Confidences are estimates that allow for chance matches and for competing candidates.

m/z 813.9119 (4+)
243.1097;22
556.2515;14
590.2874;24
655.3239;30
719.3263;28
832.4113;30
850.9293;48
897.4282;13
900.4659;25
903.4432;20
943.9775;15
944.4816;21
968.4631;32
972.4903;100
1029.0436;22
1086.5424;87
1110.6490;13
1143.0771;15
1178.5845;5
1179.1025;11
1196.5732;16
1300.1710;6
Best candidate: AAGPAGMVGGQAIDLGSVGQKLDQQALEFMHR
Probability: 90%
Alternative assignments: none found
Formula: C139H226N42O44S2
Calculated monoisotopic mass: 3251.6180 Da
Explained intensity: 94%
Backbone bonds with an ion: 14 of 31
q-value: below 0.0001
From protein: Farnesyl diphosphate synthase (ispA, Q88QG6)
Taxon: Pseudomonas putida
Neutral mass: 3251.618 Da
Order taken from the database: A1-M7, G9-Q11, G19-Q25, F29-R32
Peak identities:
m/z 243.1097: internal-GGQ
m/z 556.2515: b7
m/z 590.2874: y4
m/z 655.3239: b8
m/z 719.3263: y5
m/z 832.4113: y6
m/z 850.9293: y14 2+
m/z 897.4282: b11
m/z 900.4659: y15 2+
m/z 903.4432: y7
m/z 943.9775: y16 2+
m/z 944.4816: y16 2+ M+1
m/z 968.4631: b12
m/z 972.4903: y17 2+
m/z 1029.0436: y18 2+
m/z 1086.5424: y19 2+
m/z 1143.0771: y20 2+
m/z 1196.5732: b14

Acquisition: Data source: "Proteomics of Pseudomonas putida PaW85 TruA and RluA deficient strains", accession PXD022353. The sample was sourced from Pseudomonas putida KT2440. The peptides result from digestion with trypsin. The spectra were recorded on LTQ Orbitrap XL.